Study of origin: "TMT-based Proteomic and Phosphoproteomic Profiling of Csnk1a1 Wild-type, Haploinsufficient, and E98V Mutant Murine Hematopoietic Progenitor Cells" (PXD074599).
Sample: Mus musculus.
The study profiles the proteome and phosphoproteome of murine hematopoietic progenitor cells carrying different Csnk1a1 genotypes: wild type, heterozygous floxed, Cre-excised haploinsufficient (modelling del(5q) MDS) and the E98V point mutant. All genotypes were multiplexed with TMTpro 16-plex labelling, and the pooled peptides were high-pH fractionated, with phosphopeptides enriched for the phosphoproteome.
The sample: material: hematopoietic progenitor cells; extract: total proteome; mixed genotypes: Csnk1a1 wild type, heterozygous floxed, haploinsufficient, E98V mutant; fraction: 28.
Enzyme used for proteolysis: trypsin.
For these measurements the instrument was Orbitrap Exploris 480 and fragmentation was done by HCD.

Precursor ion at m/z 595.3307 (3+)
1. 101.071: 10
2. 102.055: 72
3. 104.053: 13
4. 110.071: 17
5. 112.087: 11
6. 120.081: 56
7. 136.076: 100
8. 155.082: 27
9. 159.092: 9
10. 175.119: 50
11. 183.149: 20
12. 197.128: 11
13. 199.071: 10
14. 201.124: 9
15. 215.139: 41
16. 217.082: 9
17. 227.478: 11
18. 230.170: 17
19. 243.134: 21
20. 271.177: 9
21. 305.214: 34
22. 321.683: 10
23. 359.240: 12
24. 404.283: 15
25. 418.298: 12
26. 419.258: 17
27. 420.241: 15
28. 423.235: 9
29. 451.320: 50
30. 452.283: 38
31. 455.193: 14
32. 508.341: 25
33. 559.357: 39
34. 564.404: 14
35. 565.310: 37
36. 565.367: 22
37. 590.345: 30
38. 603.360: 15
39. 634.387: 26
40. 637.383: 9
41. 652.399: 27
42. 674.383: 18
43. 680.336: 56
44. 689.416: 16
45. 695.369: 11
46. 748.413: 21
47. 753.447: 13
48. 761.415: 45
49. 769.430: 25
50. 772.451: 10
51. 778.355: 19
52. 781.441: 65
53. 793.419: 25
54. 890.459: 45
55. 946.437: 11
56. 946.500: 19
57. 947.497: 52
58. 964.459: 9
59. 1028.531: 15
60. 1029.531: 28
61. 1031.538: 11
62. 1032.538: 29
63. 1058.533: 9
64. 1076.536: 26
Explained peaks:
  175.12 y1 +R
  359.24 y3 +AL
  559.36 y5 +SL
  674.38 y6 +D
  761.42 y7 +S
  890.46 y8 +E
  452.28 b1 +(+304.21)-F
  565.37 b2 +L
  652.40 b3 +S
  781.44 b4 +E
  271.18 y2-NH3
  634.39 b3-H2O
  753.45 a4
  102.06 imm(E)
  112.09 imm(R-NH3)
  120.08 imm(F)
  305.21 intact tag
Possible sequences: {"(+304.21)-FLSEIESDSLALR": "99%"}
Modifications: a TMTpro tag on the N-terminus
Elemental formula: C73[13C]7H131N17[15N]2O26
Intensity explained: 37%
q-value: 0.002
Protein: Hexokinase-3 (Hk3, Q3TRM8)
Residues: 791-803
Protein's organism: Mus musculus
Measured neutral mass: 1782.970 Da
Order not fixed by the main ion series: S9-L10, A11-L12